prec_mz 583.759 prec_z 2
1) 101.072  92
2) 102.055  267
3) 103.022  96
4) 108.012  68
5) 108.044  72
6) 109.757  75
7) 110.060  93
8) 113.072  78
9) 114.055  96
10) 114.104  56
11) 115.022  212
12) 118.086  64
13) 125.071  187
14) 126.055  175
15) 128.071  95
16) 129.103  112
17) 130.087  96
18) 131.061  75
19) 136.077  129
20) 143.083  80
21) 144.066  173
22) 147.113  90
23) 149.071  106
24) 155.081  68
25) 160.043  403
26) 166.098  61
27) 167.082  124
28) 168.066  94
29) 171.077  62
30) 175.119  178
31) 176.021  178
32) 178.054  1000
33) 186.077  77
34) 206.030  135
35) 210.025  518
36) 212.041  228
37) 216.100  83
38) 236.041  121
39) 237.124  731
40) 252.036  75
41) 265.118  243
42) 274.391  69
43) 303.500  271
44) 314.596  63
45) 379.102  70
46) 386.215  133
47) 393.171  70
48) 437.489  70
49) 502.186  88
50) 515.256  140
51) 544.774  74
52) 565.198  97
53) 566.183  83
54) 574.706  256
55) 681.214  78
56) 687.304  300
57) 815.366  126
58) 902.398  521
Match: TYSQGDEPNR [near certain, 99%]
PTMs: none
Chemical formula: C47H71N15O20
Explained intensity: 30%
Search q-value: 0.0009
Observed mass: 1165.503 Da
Order taken from the database: T1-Y2, G5-D6, P8-N9
Fragment ions:
101.072 Imm-Q
102.055 Imm-E
136.077 Imm-Y
175.119 y1
237.124 a2
265.118 b2
386.215 y3
515.256 y4
687.304 y6
815.366 y7
902.398 y8

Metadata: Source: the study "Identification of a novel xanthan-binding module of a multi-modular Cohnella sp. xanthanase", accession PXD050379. The sample was obtained from Cohnella sp. Sample conditions: strain: 56 VKM B-36720; genome: JAZDQE000000000; material: culture supernatant (secretome); extract: in-gel tryptic digest. The protein sample was treated with trypsin for digestion. The instrument was Q Exactive HF, and the fragmentation method was HCD.